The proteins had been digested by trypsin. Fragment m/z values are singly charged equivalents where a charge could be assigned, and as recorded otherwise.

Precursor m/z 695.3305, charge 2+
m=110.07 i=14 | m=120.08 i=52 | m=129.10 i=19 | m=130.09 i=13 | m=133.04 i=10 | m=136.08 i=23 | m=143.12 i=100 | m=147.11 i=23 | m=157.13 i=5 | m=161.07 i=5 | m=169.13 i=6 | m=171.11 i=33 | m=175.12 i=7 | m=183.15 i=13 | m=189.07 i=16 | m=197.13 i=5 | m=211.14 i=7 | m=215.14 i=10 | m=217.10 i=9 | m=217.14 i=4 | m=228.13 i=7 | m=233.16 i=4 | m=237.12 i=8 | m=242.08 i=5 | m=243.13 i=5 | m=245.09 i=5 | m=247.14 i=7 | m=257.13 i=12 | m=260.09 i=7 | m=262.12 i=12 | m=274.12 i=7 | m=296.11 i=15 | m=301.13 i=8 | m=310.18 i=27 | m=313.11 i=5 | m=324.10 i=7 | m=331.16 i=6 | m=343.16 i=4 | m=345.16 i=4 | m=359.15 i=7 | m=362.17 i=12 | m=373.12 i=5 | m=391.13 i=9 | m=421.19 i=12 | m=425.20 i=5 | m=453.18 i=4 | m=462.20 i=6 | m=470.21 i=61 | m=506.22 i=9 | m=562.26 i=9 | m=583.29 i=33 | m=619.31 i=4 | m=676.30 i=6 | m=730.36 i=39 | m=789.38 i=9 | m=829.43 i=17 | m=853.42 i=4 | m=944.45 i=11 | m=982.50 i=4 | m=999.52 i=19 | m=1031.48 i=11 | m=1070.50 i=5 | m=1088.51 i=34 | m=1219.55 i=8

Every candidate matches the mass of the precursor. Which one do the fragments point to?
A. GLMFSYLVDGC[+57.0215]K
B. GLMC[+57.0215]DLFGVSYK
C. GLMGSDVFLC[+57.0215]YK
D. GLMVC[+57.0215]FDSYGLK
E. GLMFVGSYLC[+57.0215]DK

C, i.e. GLMGSDVFLC[+57.0215]YK. How many b and y ions match? 4 for A, 5 for B, 11 for C, 4 for D and 4 for E.

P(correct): 99%
Interpreted peaks:
| m/z | ion |
|---|---|
| 120.08 | imm F |
| 129.10 | y1-H2O+ |
| 130.09 | y1-NH3+ |
| 133.04 | imm C(cam) |
| 136.08 | imm Y |
| 143.12 | a2+ |
| 147.11 | y1+ |
| 161.07 | internal-MG-CO |
| 171.11 | b2+ |
| 189.07 | internal-MG |
| 242.08 | internal-GSD-H2O |
| 247.14 | internal-VF |
| 260.09 | internal-GSD |
| 274.12 | internal-LC[+57.0215] |
| 296.11 | internal-C[+57.0215]Y-CO |
| 310.18 | y2+ |
| 324.10 | internal-C[+57.0215]Y |
| 359.15 | internal-GSDV |
| 362.17 | internal-DVF |
| 391.13 | internal-MGSD |
| 421.19 | internal-FLC[+57.0215] |
| 453.18 | y3-NH3+ |
| 470.21 | y3+ |
| 583.29 | y4+ |
| 730.36 | y5+ |
| 829.43 | y6+ |
| 944.45 | y7+ |
| 1031.48 | y8+ |
| 1070.50 | y9-H2O+ |
| 1088.51 | y9+ |
| 1219.55 | y10+ |